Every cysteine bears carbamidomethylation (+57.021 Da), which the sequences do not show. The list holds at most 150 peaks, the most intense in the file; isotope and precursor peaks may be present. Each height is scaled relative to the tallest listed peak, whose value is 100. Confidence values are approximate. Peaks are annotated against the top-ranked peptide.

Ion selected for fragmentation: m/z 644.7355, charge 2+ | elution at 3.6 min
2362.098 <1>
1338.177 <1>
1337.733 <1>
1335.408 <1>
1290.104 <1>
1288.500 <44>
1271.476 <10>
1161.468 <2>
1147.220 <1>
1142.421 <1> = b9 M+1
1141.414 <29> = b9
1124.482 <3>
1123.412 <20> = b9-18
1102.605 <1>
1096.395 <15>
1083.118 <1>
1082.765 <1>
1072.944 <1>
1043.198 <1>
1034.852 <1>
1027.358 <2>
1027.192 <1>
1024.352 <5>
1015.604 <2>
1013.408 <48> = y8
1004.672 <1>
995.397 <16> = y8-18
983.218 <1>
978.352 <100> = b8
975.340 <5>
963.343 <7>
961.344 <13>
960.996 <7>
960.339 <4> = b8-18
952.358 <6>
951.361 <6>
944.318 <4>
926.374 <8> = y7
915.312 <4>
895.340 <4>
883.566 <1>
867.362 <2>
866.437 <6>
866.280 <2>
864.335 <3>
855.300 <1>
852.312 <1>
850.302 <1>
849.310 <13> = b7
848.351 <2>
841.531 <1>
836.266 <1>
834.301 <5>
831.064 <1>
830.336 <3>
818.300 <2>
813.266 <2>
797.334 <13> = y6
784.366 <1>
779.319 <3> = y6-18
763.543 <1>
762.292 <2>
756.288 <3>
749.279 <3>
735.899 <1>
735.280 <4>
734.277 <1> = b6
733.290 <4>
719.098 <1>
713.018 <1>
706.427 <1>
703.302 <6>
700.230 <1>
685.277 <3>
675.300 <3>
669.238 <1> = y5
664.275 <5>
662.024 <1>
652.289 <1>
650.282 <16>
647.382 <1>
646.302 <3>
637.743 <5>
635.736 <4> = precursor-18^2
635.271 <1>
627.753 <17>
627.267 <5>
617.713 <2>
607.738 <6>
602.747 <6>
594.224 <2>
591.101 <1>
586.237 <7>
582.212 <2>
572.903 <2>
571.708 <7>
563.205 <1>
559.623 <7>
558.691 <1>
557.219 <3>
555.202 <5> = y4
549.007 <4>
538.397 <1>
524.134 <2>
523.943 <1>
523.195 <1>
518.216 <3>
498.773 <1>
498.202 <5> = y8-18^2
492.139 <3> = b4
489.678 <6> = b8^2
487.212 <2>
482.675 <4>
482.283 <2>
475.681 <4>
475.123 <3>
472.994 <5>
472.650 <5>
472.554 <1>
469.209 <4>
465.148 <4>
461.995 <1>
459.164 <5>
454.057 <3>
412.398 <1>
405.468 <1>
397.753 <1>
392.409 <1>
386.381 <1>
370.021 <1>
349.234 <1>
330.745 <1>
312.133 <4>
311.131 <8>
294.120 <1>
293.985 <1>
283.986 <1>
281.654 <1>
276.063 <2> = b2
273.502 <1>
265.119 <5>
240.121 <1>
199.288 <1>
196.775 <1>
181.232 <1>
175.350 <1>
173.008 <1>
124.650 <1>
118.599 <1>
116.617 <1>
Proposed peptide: DCSEKNDEYE, firm
Modifications: only the fixed ones; Chemical formula: C50H73N13O25S; Intensity explained: 42%; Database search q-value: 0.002; Precursor neutral mass: 1287.456 Da; Stretches of unproven order: D1-C2

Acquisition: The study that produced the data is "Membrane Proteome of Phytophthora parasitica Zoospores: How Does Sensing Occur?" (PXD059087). In terms of species, the sample is from Phytophthora nicotianae. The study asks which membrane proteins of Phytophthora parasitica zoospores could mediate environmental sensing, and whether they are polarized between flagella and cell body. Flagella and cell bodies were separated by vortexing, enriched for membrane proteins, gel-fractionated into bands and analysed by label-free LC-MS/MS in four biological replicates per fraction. Sample conditions: material: zoospore flagella membrane fraction; time: zoospore stage; medium: V8 liquid medium, then 2% water agar for 7 days, zoospores released in water; extract: membrane-enriched (Mem-PER), SDS-PAGE gel band in-gel tryptic digest. Protein cleavage by trypsin. The measurements were made on timsTOF Pro.